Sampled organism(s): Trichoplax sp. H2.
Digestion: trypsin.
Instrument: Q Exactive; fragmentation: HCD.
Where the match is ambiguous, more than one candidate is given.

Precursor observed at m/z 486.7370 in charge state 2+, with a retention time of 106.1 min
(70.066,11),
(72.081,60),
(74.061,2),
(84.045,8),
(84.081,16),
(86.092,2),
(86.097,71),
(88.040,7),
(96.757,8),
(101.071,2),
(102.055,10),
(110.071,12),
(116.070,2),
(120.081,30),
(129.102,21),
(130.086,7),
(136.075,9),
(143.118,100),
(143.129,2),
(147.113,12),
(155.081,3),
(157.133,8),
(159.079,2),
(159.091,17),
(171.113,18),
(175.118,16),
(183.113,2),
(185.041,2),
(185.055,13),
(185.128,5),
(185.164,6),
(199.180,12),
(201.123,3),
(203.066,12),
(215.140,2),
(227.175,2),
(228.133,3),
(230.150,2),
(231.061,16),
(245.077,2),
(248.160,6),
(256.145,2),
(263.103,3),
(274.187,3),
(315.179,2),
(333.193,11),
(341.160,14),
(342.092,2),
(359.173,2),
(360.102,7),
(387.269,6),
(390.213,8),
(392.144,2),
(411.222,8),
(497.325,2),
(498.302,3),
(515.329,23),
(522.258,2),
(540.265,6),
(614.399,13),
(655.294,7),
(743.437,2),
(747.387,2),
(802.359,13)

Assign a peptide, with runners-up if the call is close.
AVFDEYTK - 0.99

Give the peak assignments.
72.081	imm V
74.061	imm T
84.045	imm E-H2O
84.081	imm K-NH3
88.040	imm D
102.055	imm E
120.081	imm F
129.102	y1-H2O
130.086	y1-NH3
136.075	imm Y
143.118	a2
147.113	y1
171.113	b2
230.150	y2-H2O
245.077	DE internal
248.160	y2
263.103	FD internal
392.144	FDE internal
411.222	y3
522.258	y4-H2O
540.265	y4
655.294	y5
802.359	y6
Likely interfering peptide: DDEVQIVR (2+), giving y1 175.118, b2 231.061, y2 274.187, b3 360.102, y3 387.269, y4 515.329, y5 614.399, y6 743.437